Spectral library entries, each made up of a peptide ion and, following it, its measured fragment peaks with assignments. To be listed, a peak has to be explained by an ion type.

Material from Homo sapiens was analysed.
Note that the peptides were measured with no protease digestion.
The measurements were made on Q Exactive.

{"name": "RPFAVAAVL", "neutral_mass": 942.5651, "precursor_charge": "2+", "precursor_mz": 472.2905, "mass": [132.102, 143.118, 171.113, 231.170, 571.335, 642.371, 685.414, 713.408, 784.480, 812.477], "int": [10, 1, 1, 6, 8, 39, 18, 100, 22, 30], "label": ["y1", "internal AV-CO", "internal AV", "y2", "b5", "b6", "a7", "b7", "a8", "b8"]}
How sure: 99%

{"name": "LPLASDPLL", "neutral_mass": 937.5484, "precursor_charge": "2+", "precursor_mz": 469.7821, "mass": [132.102, 183.148, 211.143, 282.180, 324.229, 367.272, 369.213, 395.266, 464.285, 482.298, 484.240, 579.311, 597.324, 666.384, 694.376, 779.471, 807.456], "int": [52, 11, 15, 13, 10, 5, 14, 8, 4, 4, 33, 29, 100, 18, 18, 6, 17], "label": ["y1", "a2", "b2", "internal PLA", "b3", "a4", "internal PLAS", "b4", "b5-H2O", "b5", "internal PLASD", "b6-H2O", "b6", "a7", "b7", "a8", "b8"]}
How sure: 95%